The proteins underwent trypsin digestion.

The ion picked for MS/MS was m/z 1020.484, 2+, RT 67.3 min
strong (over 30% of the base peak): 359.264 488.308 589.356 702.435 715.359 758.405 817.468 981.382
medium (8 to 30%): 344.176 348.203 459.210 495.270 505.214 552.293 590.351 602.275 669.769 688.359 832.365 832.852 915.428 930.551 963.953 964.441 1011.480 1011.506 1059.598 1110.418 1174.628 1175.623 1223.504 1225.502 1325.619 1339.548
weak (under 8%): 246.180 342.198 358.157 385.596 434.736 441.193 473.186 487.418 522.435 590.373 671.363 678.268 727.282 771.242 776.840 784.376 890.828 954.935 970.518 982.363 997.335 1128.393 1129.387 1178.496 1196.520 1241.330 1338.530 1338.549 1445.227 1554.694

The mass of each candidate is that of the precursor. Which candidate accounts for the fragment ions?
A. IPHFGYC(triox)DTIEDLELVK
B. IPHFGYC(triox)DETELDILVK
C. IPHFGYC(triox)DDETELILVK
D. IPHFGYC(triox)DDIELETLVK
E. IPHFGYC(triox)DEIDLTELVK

E: IPHFGYC(triox)DEIDLTELVK. Matched b and y ion counts: 14 for A, 14 for B, 12 for C, 16 for D and 22 for E.

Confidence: high
Ion assignments:
246.18,y2
359.26,y3
488.31,y4
589.36,y5
702.44,y6
817.47,y7
930.55,y8
1059.60,y9
1174.63,y10
1325.62,y11
915.43,y15++
963.95,y16++
348.20,b3
495.27,b4
552.29,b5
715.36,b6
981.38,b8
1110.42,b9
1223.50,b10
1338.53,b11
669.77,b11++
776.84,b13++
954.94,y16-H2O++
832.37,b14-H2O++
1011.48,p-H2O++
459.21,int DLTE
473.19,int DEID
602.28,int PHFGY
1175.62,y10 M+1